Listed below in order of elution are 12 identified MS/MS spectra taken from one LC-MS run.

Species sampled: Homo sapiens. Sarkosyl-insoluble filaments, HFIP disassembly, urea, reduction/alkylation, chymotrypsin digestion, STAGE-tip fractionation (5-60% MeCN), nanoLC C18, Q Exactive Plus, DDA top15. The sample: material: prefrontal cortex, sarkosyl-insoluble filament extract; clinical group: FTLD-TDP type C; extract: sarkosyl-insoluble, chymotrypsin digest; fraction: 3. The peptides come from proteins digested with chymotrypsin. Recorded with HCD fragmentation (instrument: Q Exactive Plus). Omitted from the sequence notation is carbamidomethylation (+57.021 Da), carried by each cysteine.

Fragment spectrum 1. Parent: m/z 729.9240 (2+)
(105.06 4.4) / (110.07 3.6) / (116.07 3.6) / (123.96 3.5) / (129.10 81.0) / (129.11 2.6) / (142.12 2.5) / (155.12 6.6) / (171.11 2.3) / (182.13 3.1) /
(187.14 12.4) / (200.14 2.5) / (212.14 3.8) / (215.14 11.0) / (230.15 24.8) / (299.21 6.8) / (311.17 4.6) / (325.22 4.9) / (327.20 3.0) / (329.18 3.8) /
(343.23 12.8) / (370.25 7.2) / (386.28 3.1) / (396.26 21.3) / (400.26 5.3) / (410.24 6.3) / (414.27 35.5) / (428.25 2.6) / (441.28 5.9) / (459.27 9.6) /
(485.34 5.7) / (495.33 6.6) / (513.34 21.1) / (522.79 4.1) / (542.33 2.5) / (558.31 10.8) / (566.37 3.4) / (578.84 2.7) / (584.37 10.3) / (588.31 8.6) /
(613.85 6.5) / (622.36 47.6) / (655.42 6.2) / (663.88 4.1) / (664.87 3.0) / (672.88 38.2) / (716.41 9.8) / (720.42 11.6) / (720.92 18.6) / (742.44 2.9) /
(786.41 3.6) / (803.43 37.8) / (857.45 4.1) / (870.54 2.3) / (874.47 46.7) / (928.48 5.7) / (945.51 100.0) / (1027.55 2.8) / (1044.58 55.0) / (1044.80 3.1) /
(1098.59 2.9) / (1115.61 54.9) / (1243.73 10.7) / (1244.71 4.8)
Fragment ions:
y_4 459.27
y_5 +E 588.31
y_6 +K 716.41
y_7 +S 803.43
y_8 +A 874.47
y_9 +A 945.51
y_10 +V 1044.58
y_10(2+) 522.79
y_11 +A 1115.61
y_11(2+) 558.31
y_12 +K 1243.73
y_12(2+) 622.36
y_13(2+) +T 672.88
b_2 +IT 215.14
b_3 +K 343.23
b_4 +A 414.27
b_5 +V 513.34
b_6 +A 584.37
b_7 +A 655.42
b_8 +S 742.44
b_9 +K 870.54
b_13(2+) 663.88
y_2-H2O 171.11
y_7-NH3 786.41
y_8-NH3 857.45
y_9-NH3 928.48
y_10-NH3 1027.55
y_11-NH3 1098.59
y_12-NH3(2+) 613.85
b_3-H2O 325.22
b_4-H2O 396.26
b_5-H2O 495.33
b_6-H2O 566.37
a_2 187.14
a_4 386.28
a_5 485.34
prec-H2O(2+) 720.42
prec-NH3(2+) 720.92
int(KA) 200.14
int(TK-H2O) 212.14
int(TK) 230.15
int(KAV) 299.21
int(VAAS) 329.18
int(KAVA) 370.25
int(TKAV) 400.26
immonium R 129.11
Putative peptide: ITKAVAASKERNGL as its M+1 isotope (99%)
Calculated monoisotopic mass: 1456.8362 Da
Intensity explained: 83%
Bonds covered: 11 of 13
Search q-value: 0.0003

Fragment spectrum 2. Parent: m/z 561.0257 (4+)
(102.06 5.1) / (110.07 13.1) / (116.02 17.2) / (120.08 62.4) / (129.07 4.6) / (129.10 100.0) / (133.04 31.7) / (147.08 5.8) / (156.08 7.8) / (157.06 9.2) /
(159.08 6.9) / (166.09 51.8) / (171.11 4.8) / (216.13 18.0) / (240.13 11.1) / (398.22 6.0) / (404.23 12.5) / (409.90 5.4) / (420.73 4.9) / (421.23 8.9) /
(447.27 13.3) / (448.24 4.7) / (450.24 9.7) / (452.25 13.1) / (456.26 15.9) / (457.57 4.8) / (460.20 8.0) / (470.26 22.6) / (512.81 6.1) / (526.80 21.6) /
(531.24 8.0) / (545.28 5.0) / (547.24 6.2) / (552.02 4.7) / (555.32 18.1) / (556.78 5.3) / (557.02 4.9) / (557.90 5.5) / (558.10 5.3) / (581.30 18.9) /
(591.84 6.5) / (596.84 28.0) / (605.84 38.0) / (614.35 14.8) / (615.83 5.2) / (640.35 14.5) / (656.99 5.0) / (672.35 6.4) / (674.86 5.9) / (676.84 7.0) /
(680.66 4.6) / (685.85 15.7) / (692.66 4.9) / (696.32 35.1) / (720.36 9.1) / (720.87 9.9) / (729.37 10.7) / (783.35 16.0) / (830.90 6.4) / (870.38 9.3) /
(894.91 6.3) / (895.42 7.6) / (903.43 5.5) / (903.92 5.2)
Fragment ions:
y_1 +F 166.09
y_4 +KSA 452.25
y_5 +E 581.30
y_6 +D 696.32
y_7 +S 783.35
y_8 +S 870.38
b_2 +SK 216.13
b_7(2+) 420.73
b_8(2+) +V 470.26
b_9(2+) +I 526.80
b_10(2+) +G 555.32
b_11(2+) +T 605.84
b_11(3+) 404.23
b_12(2+) +C 685.85
b_12(3+) 457.57
b_13(2+) +S 729.37
b_16(2+) +SDE 894.91
b_11-H2O(2+) 596.84
b_12-H2O(2+) 676.84
b_13-H2O(2+) 720.36
b_13-NH3(2+) 720.87
int(GT) 159.08
int(IG) 171.11
int(SDEK) 460.20
immonium E 102.06
immonium H 110.07
immonium F 120.08
immonium C(cam) 133.04
b_7(2+)+i 421.23
b_16(2+)+i 895.42
Putative peptide: SKKAKCHVIGTCSSDEKSAF as its M+1 isotope (99%)
Calculated monoisotopic mass: 2239.0725 Da
Intensity explained: 60%
Bonds covered: 12 of 19
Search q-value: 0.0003

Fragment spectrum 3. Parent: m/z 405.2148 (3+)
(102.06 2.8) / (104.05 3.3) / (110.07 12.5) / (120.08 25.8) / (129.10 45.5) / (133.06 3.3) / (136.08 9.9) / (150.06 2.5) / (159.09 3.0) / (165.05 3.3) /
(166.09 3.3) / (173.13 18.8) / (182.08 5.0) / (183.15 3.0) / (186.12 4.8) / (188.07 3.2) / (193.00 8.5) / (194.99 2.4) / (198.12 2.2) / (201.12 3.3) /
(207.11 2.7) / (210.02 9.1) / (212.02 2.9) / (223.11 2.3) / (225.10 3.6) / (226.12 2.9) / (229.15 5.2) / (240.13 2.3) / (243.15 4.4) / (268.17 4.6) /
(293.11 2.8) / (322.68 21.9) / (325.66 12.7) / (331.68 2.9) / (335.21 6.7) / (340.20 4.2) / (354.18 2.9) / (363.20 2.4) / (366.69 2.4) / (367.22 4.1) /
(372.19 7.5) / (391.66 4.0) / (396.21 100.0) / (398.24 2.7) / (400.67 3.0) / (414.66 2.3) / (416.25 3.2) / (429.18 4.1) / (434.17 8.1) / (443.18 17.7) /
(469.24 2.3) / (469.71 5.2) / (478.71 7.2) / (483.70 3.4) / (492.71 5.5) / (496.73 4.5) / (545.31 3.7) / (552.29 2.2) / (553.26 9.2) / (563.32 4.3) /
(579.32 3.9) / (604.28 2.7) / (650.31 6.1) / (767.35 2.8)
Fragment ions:
y_1 +Y 182.08
y_5 553.26
y_6 +P 650.31
y_6(2+) 325.66
b_2 +SI 201.12
b_4 +KS 416.25
b_5 +F 563.32
y_2-H2O 293.11
b_4-H2O 398.24
b_5-H2O 545.31
a_2 173.13
int(GGK) 243.15
int(PGGK) 340.20
int(KSF) 363.20
int(GGKE) 372.19
int(PGGKE) 469.24
immonium E 102.06
immonium F 120.08
immonium Y 136.08
Putative peptide: SIKSFPGGKEY as its M+1 isotope (95%)
Calculated monoisotopic mass: 1211.6186 Da
Intensity explained: 27%
Bonds covered: 5 of 10
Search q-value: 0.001

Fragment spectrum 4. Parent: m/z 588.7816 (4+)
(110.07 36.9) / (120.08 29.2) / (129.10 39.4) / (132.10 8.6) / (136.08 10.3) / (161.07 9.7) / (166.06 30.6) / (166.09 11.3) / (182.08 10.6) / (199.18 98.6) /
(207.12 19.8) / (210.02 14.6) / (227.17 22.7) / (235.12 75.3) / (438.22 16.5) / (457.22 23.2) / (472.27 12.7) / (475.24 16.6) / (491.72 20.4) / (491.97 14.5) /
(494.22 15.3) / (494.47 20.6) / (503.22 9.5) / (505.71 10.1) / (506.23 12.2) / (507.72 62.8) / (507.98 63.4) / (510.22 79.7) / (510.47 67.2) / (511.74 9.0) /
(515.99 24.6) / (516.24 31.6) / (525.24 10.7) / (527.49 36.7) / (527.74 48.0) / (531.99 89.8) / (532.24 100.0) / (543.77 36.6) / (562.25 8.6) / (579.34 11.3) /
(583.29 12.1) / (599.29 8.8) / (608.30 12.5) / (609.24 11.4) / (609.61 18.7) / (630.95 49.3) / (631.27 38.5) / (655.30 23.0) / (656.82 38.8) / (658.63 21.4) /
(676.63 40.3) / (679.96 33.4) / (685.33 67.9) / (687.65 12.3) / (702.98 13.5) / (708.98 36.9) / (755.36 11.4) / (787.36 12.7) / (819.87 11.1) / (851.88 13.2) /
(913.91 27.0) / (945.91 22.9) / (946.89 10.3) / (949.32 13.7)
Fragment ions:
y_1 +F 166.09
y_8(2+) 475.24
y_9(2+) +H 543.77
y_10(2+) +E 608.30
y_11(2+) +P 656.82
y_11(3+) 438.22
y_12(2+) +G 685.33
y_12(3+) 457.22
y_14(2+) +GM[Oxidation] 787.36
y_14(3+) 525.24
y_15(2+) +E 851.88
y_17(2+) +GM 945.91
y_17(3+) 630.95
y_18(3+) +H 676.63
y_18(4+) 507.72
y_19(3+) +P 708.98
y_19(4+) 531.99
b_2 +LL 227.17
b_9(2+) 491.72
y_10-H2O(2+) 599.29
y_14-CH4SO(2+) 755.36
y_17-CH4SO(2+) 913.91
a_2 199.18
immonium H 110.07
immonium F 120.08
y_18(4+)+i 507.98
y_19(4+)+i 532.24
Putative peptide: LLPHGMEGM[Oxidation]GPEHSSARPERF as its M+1 isotope (98%)
Calculated monoisotopic mass: 2350.0947 Da
Intensity explained: 54%
Bonds covered: 11 of 20
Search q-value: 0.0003

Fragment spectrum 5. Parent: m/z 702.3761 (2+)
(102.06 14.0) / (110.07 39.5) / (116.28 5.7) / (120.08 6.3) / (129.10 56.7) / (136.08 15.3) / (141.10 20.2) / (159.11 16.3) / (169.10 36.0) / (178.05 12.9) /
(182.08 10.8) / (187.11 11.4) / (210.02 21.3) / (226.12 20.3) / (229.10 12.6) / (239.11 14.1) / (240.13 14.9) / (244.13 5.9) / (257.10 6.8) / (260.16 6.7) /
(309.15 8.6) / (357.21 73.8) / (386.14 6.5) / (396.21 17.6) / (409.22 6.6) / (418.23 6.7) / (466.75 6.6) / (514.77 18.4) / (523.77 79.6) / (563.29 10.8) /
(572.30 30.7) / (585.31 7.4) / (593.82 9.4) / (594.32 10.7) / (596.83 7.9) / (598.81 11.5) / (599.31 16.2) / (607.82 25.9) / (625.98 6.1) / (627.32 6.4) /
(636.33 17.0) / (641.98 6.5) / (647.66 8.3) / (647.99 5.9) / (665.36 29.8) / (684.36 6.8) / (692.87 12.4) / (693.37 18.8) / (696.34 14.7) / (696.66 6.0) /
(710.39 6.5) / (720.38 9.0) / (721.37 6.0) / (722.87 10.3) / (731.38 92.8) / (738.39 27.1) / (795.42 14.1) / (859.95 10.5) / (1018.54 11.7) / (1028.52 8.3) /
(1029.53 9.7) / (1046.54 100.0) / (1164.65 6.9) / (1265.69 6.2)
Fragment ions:
y_3 +AGL 260.16
y_4 +P 357.21
y_7 +PPN 665.36
y_12 1265.69
b_2 +HT 239.11
b_6 738.39
b_7(2+) +P 418.23
b_8(2+) +P 466.75
b_9 +N 1046.54
b_9(2+) 523.77
b_10(2+) +P 572.30
b_11(2+) +A 607.82
b_12(2+) +G 636.33
b_6-H2O 720.38
b_6-NH3 721.37
b_7-H2O(2+) 409.22
b_9-H2O 1028.52
b_9-H2O(2+) 514.77
b_10-H2O(2+) 563.29
b_11-H2O(2+) 598.81
b_11-NH3(2+) 599.31
b_12-H2O(2+) 627.32
a_9 1018.54
prec-H2O(2+) 692.87
prec-NH3(2+) 693.37
int(PA-CO) 141.10
int(PA) 169.10
int(PAG) 226.12
int(PPN) 309.15
immonium E 102.06
immonium H 110.07
b_9-H2O+i 1029.53
Putative peptide: HTIRETPPNPAGL as its M+1 isotope (99%)
Calculated monoisotopic mass: 1401.7365 Da
Intensity explained: 61%
Bonds covered: 9 of 12
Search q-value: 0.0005

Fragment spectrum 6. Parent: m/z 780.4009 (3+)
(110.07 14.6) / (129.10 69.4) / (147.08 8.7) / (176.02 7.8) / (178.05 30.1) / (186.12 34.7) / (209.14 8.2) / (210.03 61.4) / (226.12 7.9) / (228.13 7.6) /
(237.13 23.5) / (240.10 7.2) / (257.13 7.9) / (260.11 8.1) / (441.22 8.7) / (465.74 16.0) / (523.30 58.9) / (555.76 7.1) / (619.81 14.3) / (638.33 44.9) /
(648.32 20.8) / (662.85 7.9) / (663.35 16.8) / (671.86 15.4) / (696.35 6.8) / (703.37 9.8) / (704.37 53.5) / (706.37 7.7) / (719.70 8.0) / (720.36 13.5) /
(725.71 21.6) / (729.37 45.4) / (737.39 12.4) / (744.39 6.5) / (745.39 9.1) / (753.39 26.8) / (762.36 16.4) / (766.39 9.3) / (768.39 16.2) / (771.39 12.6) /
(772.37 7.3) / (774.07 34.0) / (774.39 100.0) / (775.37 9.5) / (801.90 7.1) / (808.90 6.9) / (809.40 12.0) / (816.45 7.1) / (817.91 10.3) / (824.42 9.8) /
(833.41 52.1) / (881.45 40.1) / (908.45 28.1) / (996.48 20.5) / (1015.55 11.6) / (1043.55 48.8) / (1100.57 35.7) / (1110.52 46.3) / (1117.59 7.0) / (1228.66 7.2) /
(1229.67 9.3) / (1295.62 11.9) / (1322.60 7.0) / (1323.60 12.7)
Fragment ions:
y_4 523.30
y_5 +N[Deamidated] 638.33
y_6 +V 737.39
y_7 +S 824.42
y_8 +G 881.45
y_8(2+) 441.22
y_9 +D 996.48
y_10 +N 1110.52
y_10(2+) 555.76
y_11(2+) +K 619.81
y_12 +G 1295.62
y_12(2+) 648.32
y_14(2+) +PL 753.39
y_15(2+) +E 817.91
b_6 704.37
b_7 +E 833.41
b_8(2+) +P 465.74
b_9 +L 1043.55
b_10 +G 1100.57
b_11 +K 1228.66
b_12(2+) +N 671.86
b_13(2+) +D 729.37
b_17(2+) 908.45
y_6-NH3 720.36
y_13-NH3(2+) 696.35
y_14-H2O(2+) 744.39
y_15-H2O(2+) 808.90
y_15-NH3(2+) 809.40
b_12-H2O(2+) 662.85
b_12-NH3(2+) 663.35
prec-H2O(3+) 774.07
prec-NH3(3+) 774.39
int(GK) 186.12
b_11+i 1229.67
Putative peptide: IGVRYDEPLGKNDGSVN[Deamidated]GKRY as its M+1 isotope (90%)
Calculated monoisotopic mass: 2337.1713 Da
Intensity explained: 67%
Bonds covered: 12 of 20

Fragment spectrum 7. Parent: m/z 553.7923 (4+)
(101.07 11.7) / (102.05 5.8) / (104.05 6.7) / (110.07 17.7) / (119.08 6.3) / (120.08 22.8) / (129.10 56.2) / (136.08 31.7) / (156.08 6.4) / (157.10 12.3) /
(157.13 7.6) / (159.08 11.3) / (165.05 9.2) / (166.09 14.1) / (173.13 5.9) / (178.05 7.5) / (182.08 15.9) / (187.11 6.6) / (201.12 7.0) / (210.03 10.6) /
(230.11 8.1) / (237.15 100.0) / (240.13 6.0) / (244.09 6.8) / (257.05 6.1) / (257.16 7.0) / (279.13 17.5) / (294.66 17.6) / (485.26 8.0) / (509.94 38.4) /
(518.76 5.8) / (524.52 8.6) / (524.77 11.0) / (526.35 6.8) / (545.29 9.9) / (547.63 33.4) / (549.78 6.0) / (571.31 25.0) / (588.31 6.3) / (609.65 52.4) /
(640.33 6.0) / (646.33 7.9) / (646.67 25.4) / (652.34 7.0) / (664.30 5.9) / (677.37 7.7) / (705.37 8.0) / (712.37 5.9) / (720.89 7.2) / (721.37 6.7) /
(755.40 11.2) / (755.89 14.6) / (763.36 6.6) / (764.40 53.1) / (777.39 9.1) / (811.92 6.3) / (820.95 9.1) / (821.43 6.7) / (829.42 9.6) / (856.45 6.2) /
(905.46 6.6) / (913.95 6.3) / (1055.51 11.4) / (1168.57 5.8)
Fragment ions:
y_4(2+) 237.15
y_5(2+) +D 294.66
y_12(2+) 677.37
y_13(2+) +S 720.89
y_14(2+) +S 764.40
y_14(3+) 509.94
y_15(2+) +I 820.95
y_15(3+) 547.63
y_16(3+) +A 571.31
y_17(3+) +D 609.65
y_18(3+) +Q 652.34
b_2 +VG 157.10
b_15(2+) 755.40
y_13-NH3(2+) 712.37
y_14-NH3(2+) 755.89
y_17-NH3(2+) 905.46
b_3-H2O 240.13
b_13-H2O(2+) 640.33
a_2 129.10
int(GT) 159.08
int(IS-CO) 173.13
int(IS) 201.12
int(TQ) 230.11
int(QD) 244.09
immonium Q 101.07
Putative peptide: VGTQDAISSANPRVIDDARAR (99%)
Calculated monoisotopic mass: 2211.1356 Da
Intensity explained: 58%
Bonds covered: 11 of 20
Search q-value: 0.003
Specificity: one end was not made by the enzyme

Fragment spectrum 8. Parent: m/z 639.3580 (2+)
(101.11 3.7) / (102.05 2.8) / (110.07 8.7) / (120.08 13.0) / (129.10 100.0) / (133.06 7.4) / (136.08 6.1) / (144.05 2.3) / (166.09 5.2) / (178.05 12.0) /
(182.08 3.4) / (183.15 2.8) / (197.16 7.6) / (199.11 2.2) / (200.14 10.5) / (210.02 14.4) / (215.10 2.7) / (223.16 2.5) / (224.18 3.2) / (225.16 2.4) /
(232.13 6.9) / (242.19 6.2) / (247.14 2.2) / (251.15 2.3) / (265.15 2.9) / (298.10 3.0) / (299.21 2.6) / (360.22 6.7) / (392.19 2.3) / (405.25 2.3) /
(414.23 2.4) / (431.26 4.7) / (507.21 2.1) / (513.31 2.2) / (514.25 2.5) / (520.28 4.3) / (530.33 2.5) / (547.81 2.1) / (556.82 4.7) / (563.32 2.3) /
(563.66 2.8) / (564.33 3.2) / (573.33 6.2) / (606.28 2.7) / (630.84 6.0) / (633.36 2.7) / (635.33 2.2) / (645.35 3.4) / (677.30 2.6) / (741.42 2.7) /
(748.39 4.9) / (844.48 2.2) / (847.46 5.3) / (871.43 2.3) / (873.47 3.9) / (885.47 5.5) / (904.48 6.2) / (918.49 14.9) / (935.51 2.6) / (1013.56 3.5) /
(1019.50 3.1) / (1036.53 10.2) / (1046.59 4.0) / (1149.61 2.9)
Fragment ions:
y_1 +N 133.06
y_2 +V 232.13
y_3 +K 360.22
y_4 +A 431.26
y_5 +V 530.33
y_6 +D 645.35
y_8 +DI 873.47
y_9 +Y 1036.53
y_10 +L 1149.61
b_2 +KL 242.19
b_3 +Y 405.25
b_4 +D 520.28
b_5 +I 633.36
b_6 +D 748.39
b_7 +V 847.46
b_8 +A 918.49
b_9 +K 1046.59
b_10(2+) +V 573.33
y_2-NH3 215.10
y_4-NH3 414.23
y_7-NH3 741.42
y_9-NH3 1019.50
b_2-H2O 224.18
b_2-NH3 225.16
b_10-H2O(2+) 564.33
a_1 101.11
prec-NH3(2+) 630.84
int(VAK) 299.21
int(YDID) 507.21
immonium Y 136.08
Putative peptide: KLYDIDVAKVN (90%)
Calculated monoisotopic mass: 1276.7027 Da
Intensity explained: 36%
Bonds covered: 10 of 10

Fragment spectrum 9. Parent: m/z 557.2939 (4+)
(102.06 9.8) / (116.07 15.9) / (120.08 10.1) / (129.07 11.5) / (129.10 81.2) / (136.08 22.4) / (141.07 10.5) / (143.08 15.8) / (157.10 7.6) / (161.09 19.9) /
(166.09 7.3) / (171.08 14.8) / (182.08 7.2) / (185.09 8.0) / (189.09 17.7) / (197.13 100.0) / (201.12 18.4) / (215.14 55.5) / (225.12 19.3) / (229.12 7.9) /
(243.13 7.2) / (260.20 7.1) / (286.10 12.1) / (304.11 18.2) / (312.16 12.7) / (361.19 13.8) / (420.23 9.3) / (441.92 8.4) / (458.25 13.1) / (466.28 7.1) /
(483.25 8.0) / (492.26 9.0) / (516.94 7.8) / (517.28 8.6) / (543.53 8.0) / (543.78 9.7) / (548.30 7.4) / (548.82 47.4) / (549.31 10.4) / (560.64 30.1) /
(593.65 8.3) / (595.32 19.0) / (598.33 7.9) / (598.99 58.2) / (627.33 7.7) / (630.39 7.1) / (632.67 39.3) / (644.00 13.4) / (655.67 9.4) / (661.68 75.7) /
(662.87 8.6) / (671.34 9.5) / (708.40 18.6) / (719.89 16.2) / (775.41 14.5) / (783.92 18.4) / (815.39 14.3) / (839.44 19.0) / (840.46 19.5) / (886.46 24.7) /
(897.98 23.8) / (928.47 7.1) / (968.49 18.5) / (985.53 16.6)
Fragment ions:
y_1 +Y 182.08
y_4 +ERK 595.32
y_5 +L 708.40
y_6 +M 839.44
y_6(2+) 420.23
y_7 +E 968.49
y_9(2+) +KV 598.33
y_10(3+) +K 441.92
y_11(2+) +D 719.89
y_12(2+) +Q 783.92
y_13(2+) +L 840.46
y_13(3+) 560.64
y_14(2+) +D 897.98
y_14(3+) 598.99
y_15(3+) +T 632.67
y_16(3+) +S 661.68
b_2 +EL 243.13
y_12-NH3(2+) 775.41
b_2-H2O 225.12
b_3-H2O 312.16
a_1 102.06
a_2 215.14
int(ST-CO) 161.09
int(ST-H2O) 171.08
int(ST) 189.09
int(LS) 201.12
int(DL) 229.12
int(STD-H2O) 286.10
int(STD) 304.11
immonium Y 136.08
Putative peptide: ELSTDLQDKKVEMLERKY as its M+1 isotope (99%)
Calculated monoisotopic mass: 2224.1409 Da
Intensity explained: 54%
Bonds covered: 13 of 17
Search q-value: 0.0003

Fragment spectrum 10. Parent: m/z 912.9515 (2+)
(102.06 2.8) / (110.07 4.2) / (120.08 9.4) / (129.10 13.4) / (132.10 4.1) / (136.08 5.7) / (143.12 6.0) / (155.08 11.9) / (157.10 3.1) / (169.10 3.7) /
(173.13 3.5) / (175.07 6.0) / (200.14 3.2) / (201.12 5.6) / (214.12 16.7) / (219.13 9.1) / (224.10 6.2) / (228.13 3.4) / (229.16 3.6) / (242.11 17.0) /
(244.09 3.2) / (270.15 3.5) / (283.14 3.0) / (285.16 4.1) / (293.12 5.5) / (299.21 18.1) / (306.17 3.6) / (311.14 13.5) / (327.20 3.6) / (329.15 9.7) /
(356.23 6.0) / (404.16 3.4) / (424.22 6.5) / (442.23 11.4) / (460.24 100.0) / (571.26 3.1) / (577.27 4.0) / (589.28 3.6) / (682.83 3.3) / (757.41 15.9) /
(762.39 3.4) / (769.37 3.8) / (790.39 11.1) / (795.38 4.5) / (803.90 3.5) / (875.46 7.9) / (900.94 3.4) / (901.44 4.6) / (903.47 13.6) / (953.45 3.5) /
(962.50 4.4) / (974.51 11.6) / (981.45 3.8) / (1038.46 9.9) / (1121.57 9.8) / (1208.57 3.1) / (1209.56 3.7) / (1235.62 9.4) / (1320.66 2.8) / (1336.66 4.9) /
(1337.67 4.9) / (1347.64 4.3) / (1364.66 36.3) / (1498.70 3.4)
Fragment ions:
y_1 +L 132.10
y_2 +S 219.13
y_3 +S 306.17
y_5 +PG 460.24
y_6 +E 589.28
b_2 +VG 157.10
b_3 +G 214.12
b_4 +I 327.20
b_9 790.39
b_10 +I 903.47
b_11 +A 974.51
b_12 +F 1121.57
b_13 +N 1235.62
b_14 +E 1364.66
b_14(2+) 682.83
y_2-H2O 201.12
y_5-H2O 442.23
b_14-NH3 1347.64
a_2 129.10
a_4 299.21
a_9 762.39
a_14 1336.66
int(GP) 155.08
int(SS) 175.07
int(PGS-H2O) 224.10
int(GGI) 228.13
int(PGS) 242.11
int(NE) 244.09
int(GGIG) 285.16
int(PGSS) 329.15
immonium E 102.06
immonium H 110.07
immonium F 120.08
a_14+i 1337.67
Putative peptide: VGGIGPDGHIAFNEPGSSL as its M+1 isotope (99%)
Calculated monoisotopic mass: 1822.8850 Da
Intensity explained: 72%
Bonds covered: 12 of 18
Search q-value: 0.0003

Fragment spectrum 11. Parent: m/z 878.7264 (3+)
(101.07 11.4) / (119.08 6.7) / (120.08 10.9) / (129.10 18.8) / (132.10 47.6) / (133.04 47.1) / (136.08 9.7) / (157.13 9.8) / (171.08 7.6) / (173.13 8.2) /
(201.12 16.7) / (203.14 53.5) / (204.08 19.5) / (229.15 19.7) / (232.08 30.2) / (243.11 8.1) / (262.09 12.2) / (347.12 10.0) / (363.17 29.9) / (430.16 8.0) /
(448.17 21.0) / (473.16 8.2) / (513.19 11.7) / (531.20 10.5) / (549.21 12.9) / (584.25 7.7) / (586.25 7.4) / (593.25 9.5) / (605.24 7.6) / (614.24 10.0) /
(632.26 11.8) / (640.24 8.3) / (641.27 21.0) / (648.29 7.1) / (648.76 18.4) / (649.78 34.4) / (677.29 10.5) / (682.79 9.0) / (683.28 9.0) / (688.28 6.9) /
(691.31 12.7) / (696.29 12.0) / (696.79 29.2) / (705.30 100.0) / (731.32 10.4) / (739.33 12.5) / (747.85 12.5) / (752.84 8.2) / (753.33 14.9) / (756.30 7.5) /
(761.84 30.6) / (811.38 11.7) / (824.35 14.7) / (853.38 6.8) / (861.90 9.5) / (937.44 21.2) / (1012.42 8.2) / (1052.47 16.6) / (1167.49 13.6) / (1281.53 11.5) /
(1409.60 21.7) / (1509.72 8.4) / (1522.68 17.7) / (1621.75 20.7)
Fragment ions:
y_1 +L 132.10
y_2 +A 203.14
y_3 +C 363.17
y_10 1012.42
b_2 +LS 201.12
b_5 +CCR 677.29
b_6 +F 824.35
b_7 +L 937.44
b_8 +D 1052.47
b_9 +D 1167.49
b_9(2+) 584.25
b_10 +N 1281.53
b_10(2+) 641.27
b_11 +Q 1409.60
b_11(2+) 705.30
b_12 +I 1522.68
b_12(2+) 761.84
b_13 +V 1621.75
b_13(2+) 811.38
b_14(2+) +T 861.90
b_11-H2O(2+) 696.29
b_11-NH3(2+) 696.79
b_12-H2O(2+) 752.84
b_12-NH3(2+) 753.33
a_2 173.13
int(CA-CO) 204.08
int(CA) 232.08
int(NQ) 243.11
int(TC) 262.09
int(SSGD) 347.12
int(DDNQ) 473.16
immonium Q 101.07
immonium F 120.08
immonium C(cam) 133.04
Putative peptide: LSCCRFLDDNQIVTSSGDTTCAL as its M+1 isotope (99%)
Calculated monoisotopic mass: 2632.1567 Da
Intensity explained: 67%
Bonds covered: 14 of 22
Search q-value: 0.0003

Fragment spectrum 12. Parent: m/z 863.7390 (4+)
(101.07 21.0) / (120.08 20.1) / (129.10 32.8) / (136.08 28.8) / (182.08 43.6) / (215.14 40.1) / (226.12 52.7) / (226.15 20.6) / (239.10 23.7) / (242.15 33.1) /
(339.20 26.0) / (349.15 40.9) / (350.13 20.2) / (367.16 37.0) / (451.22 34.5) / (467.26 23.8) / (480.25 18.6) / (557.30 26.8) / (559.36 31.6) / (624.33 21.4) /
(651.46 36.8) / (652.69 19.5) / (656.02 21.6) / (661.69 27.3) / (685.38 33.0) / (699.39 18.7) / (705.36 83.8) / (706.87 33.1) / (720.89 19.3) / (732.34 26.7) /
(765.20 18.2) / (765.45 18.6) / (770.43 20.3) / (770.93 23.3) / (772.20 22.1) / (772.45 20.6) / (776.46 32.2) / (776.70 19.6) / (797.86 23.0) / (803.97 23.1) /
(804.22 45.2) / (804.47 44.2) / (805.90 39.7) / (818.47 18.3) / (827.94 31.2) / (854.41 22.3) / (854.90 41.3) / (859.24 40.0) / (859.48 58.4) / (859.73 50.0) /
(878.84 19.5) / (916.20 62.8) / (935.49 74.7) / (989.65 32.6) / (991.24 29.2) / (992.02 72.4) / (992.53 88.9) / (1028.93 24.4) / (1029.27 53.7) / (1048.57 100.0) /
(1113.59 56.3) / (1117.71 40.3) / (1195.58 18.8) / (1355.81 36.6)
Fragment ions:
y_1 +Y 182.08
y_2 +G 239.10
y_3 +Q 367.16
y_4 +L 480.25
y_6 +PQ 705.36
y_12 1355.81
y_22(3+) 818.47
b_9 1113.59
b_9(2+) 557.30
b_11(2+) +QK 685.38
b_12(2+) +A 720.89
b_13(2+) +V 770.43
b_14(2+) +D 827.94
b_16(2+) +SQ 935.49
b_17(3+) +I 661.69
b_18(2+) +L 1048.57
b_18(3+) 699.39
b_24(3+) 916.20
b_26(3+) +PQ 991.24
b_27(3+) +L 1028.93
y_3-H2O 349.15
y_3-NH3 350.13
a_2 215.14
prec-NH3(4+) 859.24
int(PQ) 226.12
int(PK) 226.15
int(QI) 242.15
int(IPQ) 339.20
int(PQLQ) 467.26
int(PKIKAI) 651.46
immonium Q 101.07
immonium Y 136.08
b_13(2+)+i 770.93
b_27(3+)+i 1029.27
Putative peptide: EITEQRKIDQKAVDSQILPKIKAIPQLQGY as its M+1 isotope (90%)
Calculated monoisotopic mass: 3449.9246 Da
Intensity explained: 56%
Bonds covered: 14 of 29
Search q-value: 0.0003